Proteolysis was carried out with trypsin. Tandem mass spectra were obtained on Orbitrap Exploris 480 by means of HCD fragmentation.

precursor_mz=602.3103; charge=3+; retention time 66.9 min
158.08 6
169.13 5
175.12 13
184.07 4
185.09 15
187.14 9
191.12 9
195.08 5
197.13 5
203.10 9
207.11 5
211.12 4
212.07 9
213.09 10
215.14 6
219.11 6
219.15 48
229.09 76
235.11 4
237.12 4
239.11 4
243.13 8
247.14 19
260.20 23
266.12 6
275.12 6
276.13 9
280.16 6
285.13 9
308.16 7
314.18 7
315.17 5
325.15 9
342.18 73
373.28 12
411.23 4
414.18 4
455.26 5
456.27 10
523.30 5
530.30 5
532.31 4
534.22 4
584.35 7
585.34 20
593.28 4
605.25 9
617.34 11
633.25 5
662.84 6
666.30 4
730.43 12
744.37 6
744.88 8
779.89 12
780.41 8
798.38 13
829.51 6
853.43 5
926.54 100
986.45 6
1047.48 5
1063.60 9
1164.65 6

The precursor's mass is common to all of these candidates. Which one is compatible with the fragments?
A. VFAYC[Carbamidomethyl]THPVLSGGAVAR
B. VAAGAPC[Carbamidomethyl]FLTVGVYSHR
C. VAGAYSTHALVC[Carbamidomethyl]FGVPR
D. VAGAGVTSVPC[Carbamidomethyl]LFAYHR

A (VFAYC[Carbamidomethyl]THPVLSGGAVAR).

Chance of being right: 0.99
Interpreted peaks: 926.54 y10 | 219.15 a2 | 247.14 b2 | 175.12 y1 | 779.89 y15++ | 730.43 y8 | 617.34 y7 | 1063.60 y11 | 744.88 y14++ 13C | 662.84 y13++ | 1164.65 y12 | 744.37 y14++ | 853.43 y16++ | 523.30 y11-H2O++ | 530.30 y6 | 455.26 y10-NH3++ | 532.31 y11++